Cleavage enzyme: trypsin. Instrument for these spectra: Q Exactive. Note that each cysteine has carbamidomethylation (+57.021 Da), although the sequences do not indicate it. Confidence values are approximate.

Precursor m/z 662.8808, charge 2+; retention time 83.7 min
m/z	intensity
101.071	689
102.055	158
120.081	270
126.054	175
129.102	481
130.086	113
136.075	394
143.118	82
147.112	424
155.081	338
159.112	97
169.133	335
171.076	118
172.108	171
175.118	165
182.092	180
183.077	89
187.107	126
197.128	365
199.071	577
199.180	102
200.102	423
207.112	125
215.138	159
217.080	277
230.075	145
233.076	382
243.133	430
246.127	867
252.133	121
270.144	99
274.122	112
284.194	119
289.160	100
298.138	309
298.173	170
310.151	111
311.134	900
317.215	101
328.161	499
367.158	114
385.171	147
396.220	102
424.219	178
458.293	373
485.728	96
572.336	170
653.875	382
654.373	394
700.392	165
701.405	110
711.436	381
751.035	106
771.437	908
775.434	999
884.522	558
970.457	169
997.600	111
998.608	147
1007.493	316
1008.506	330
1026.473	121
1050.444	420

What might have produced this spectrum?
QAQILAQNPTLK
Match confidence: 0.99

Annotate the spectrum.
771.437 y7, 311.134 b3-NH3, 101.071 a1, 884.522 y8, 328.161 b3, 129.102 y1-H2O, 147.112 y1, 200.102 b2, 654.373 parent-NH3++, 653.875 parent-H2O++, 458.293 y4, 182.092 b2-H2O, 424.219 b4-NH3, 172.108 a2, 572.336 y5, 700.392 y6, 130.086 y1-NH3, 997.600 y9, 310.151 b3-H2O, 183.077 b2-NH3

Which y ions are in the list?
y1, y4, y5, y6, y7, y8 and y9.